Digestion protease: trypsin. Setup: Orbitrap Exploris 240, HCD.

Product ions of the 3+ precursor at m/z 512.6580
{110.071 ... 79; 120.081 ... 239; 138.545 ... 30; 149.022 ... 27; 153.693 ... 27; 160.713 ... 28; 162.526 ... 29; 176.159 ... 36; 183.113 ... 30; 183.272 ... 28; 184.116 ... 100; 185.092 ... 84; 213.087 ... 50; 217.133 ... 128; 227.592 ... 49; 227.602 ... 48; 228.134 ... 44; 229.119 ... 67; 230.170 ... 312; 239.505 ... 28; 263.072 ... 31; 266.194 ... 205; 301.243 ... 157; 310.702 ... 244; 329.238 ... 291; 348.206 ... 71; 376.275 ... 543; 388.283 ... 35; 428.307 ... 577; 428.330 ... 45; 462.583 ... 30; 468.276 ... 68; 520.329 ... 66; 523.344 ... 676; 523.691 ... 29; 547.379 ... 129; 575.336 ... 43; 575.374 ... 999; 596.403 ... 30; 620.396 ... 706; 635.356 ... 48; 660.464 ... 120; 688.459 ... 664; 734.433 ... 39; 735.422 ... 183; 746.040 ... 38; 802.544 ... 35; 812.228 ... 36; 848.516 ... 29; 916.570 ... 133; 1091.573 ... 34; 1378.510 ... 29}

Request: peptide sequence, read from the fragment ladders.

Taking the precursor at m/z 512.6580 with its charge of 3+, we get a neutral mass of 1534.952 Da.

Reading the y ions from the C-terminus, with water plus a proton (19.018) as the start:
y1 376.275: +357.257 = K(+229.16)
y2 523.344: +147.069 = F
y3 620.396: +97.052 = P
y4 735.422: +115.026 = D
Final y -> MH+: 800.54 = an unassigned stretch

The b series goes from the N-terminus, and its starting value is a proton (1.007):
b1 329.238: +328.231 = V with the terminal +229.16
b2 428.307: +99.069 = V
b3 575.374: +147.067 = F
b4 688.459: +113.085 = L/I
b6 916.570: +228.111 = a gap, perhaps D + L/I, or E + V, or M + P
From the last b ion to the whole peptide (MH+ - H2O): 601.38 = an unassigned stretch

Given the precursor mass, the b ion at 688.459 and the y ion at 735.422 break bonds that are 113.09 apart: L/I

The matching peptide is (tmt)-VVFLIDPFK(tmt); 1534.953 Da is its calculated mass. Telling L from I takes more than these masses.

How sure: 0.99
Assigned peaks:
y1+ +K(tmt) 376.275
y2+ +F 523.344
y3+ +P 620.396
y3++ 310.702
y4+ +D 735.422
b1+ +(tmt)-V 329.238
b2+ +V 428.307
b3+ +F 575.374
b4+ +L 688.459
b6+ +ID 916.570
a1+ 301.243
a3+ 547.379
a4+ 660.464
int. DP-CO 185.092
int. DP 213.087
int. ID 229.119
Imm-F 120.081
tag ion 230.170